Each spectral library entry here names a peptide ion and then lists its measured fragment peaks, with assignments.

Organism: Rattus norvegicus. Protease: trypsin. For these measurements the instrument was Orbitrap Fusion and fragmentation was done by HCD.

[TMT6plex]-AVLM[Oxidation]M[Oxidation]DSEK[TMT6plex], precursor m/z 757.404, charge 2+
#1 173.149: I = 36
#2 176.160: I = 42
#3 181.599: I = 97
#4 186.153: I = 48
#5 188.159: I = 51
#6 230.170: I = 1000 intact tag
#7 230.176: I = 61
#8 248.180: I = 143
#9 260.204: I = 35
#10 273.212: I = 258 a1
#11 288.235: I = 41
#12 289.207: I = 41
#13 301.207: I = 693 b1
#14 301.243: I = 48
#15 313.244: I = 40
#16 317.202: I = 98
#17 372.281: I = 467 a2
#18 374.226: I = 38
#19 376.276: I = 331 y1
#20 390.255: I = 61
#21 392.223: I = 53
#22 400.276: I = 635 b2
#23 418.250: I = 69
#24 424.220: I = 42
#25 443.318: I = 32
#26 463.308: I = 52
#27 485.365: I = 140 a3
#28 500.305: I = 132
#29 505.318: I = 88 y2
#30 513.360: I = 314 b3
#31 517.318: I = 83
#32 559.329: I = 53
#33 560.324: I = 43
#34 592.351: I = 396 y3
#35 596.397: I = 127 b4-CH4SO
#36 600.319: I = 37
#37 625.423: I = 96
#38 657.397: I = 59
#39 658.368: I = 100
#40 661.373: I = 35
#41 680.398: I = 132
#42 681.862: I = 33
#43 690.362: I = 58
#44 693.406: I = 900
#45 704.381: I = 52
#46 707.378: I = 142 y4
#47 717.892: I = 81
#48 725.405: I = 93 precursor-CH4SO(2+)
#49 733.355: I = 45
#50 740.451: I = 36
#51 790.414: I = 115 y5-CH4SO
#52 794.462: I = 155
#53 873.452: I = 220
#54 902.551: I = 46
#55 916.455: I = 49
#56 986.536: I = 173
#57 999.602: I = 88
#58 1074.527: I = 35 b8-CH4SO
#59 1085.603: I = 87
#60 1096.655: I = 58
#61 1156.643: I = 69
#62 1227.682: I = 140
#63 1230.688: I = 137
#64 1295.686: I = 32
Reliability: confident

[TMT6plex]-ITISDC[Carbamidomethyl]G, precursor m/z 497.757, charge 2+
#1 133.043: I = 198 Imm-C(cam)
#2 133.061: I = 87
#3 139.050: I = 11
#4 146.027: I = 10
#5 157.061: I = 33
#6 159.076: I = 15
#7 173.038: I = 11
#8 173.150: I = 17
#9 174.022: I = 89
#10 175.071: I = 26 int SD-CO
#11 176.160: I = 11
#12 185.056: I = 29 int SD-H2O
#13 186.153: I = 10
#14 187.144: I = 26
#15 188.160: I = 11
#16 202.082: I = 25
#17 203.066: I = 59 int SD
#18 213.649: I = 13
#19 218.060: I = 99 y2-H2O
#20 219.044: I = 196
#21 220.093: I = 18
#22 222.163: I = 43
#23 230.170: I = 349 intact tag
#24 236.070: I = 217 y2
#25 248.070: I = 13 int DC[Carbamidomethyl]-CO
#26 254.077: I = 12
#27 256.194: I = 22
#28 259.038: I = 15
#29 270.055: I = 22
#30 272.088: I = 18
#31 276.065: I = 50 int DC[Carbamidomethyl]
#32 288.065: I = 14
#33 313.708: I = 16
#34 315.260: I = 227 a1
#35 316.060: I = 24
#36 335.229: I = 16
#37 343.255: I = 412 b1
#38 348.219: I = 13
#39 357.224: I = 10
#40 363.098: I = 14 int SDC[Carbamidomethyl]
#41 376.277: I = 15
#42 400.276: I = 135
#43 400.313: I = 48
#44 416.308: I = 63 a2
#45 426.292: I = 189 b2-H2O
#46 443.319: I = 11
#47 444.302: I = 1000 b2
#48 485.366: I = 31
#49 511.381: I = 15
#50 513.361: I = 62
#51 529.392: I = 167 a3
#52 539.376: I = 110 b3-H2O
#53 556.403: I = 10
#54 557.387: I = 405 b3
#55 600.429: I = 21
#56 614.409: I = 11
#57 616.424: I = 50 a4
#58 626.408: I = 154 b4-H2O
#59 644.419: I = 273 b4
#60 661.445: I = 17
#61 687.461: I = 75
#62 741.435: I = 65 b5-H2O
#63 759.446: I = 532 b5
#64 776.472: I = 23
Reliability: probable
Not ruled out: [TMT6plex]-LTISDC[Carbamidomethyl]G (unlikely)